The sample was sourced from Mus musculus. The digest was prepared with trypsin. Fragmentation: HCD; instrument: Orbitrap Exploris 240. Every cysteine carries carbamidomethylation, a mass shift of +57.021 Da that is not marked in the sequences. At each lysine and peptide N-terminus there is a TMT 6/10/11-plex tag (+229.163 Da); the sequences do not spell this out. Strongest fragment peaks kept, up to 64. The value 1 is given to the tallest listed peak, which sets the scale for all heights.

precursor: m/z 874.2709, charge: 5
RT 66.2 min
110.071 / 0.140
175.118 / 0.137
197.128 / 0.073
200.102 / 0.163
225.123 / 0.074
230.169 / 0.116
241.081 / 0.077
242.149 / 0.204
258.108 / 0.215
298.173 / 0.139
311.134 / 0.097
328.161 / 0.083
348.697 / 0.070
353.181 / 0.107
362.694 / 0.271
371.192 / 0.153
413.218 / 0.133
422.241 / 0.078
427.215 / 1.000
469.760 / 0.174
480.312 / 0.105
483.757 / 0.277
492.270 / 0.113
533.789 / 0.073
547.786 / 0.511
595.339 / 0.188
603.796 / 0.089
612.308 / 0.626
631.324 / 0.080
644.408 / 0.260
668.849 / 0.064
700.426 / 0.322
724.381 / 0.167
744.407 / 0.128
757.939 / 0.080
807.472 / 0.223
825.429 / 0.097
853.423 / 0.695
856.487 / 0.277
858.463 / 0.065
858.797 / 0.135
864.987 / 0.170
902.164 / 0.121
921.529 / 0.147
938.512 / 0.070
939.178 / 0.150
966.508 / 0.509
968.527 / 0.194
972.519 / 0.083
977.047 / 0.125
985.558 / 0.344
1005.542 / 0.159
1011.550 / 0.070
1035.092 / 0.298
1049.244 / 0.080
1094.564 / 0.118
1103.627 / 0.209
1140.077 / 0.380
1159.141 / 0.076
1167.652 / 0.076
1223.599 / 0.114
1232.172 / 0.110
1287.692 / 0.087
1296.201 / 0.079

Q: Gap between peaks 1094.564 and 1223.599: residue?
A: The spacing comes out at 129.035. That corresponds to glutamate (E), residue mass 129.043.

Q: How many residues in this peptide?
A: A total of 34 residues.

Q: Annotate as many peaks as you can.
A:
mz,ion
175.118,y1 +R
644.408,y6
856.487,y8 +PD
700.426,y11++ +VSK
757.939,y12++ +D
807.472,y13++ +V
864.987,y14++ +D
921.529,y15++ +I
985.558,y16++ +Q
1035.092,y17++ +V
1103.627,y18++ +H
1167.652,y19++ +Q
1232.172,y20++ +E
1296.201,y21++ +Q
902.164,y22+++ +I
968.527,y24+++ +AQ
480.312,b2 +LH
595.339,b3 +D
298.173,b3++
724.381,b4 +E
362.694,b4++
853.423,b5 +E
427.215,b5++
966.508,b6 +I
483.757,b6++
1094.564,b7 +Q
547.786,b7++
1223.599,b8 +E
612.308,b8++
668.849,b9++ +L
977.047,y16-NH3++
1159.141,y19-NH3++
1287.692,y21-NH3++
603.796,b8-NH3++
825.429,a5
938.512,a6
200.102,internal QA
242.149,internal IQ
258.108,internal QE
328.161,internal QAQ
353.181,internal EIQ-H2O
371.192,internal EIQ
110.071,imm(H)
230.169,tag ion

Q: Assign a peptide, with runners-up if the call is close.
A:
1) LHDEEIQELQAQIQEQHVQIDVDVSKPDLTAALR (confident, 99%)

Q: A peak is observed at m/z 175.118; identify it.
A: The identity of the m/z 175.118 peak is y1: the last residue (R), charge 1+.

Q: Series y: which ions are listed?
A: y1, y6, y8, y11, y12, y13, y14, y15, y16, y17, y18, y19, y20, y21, y22 and y24.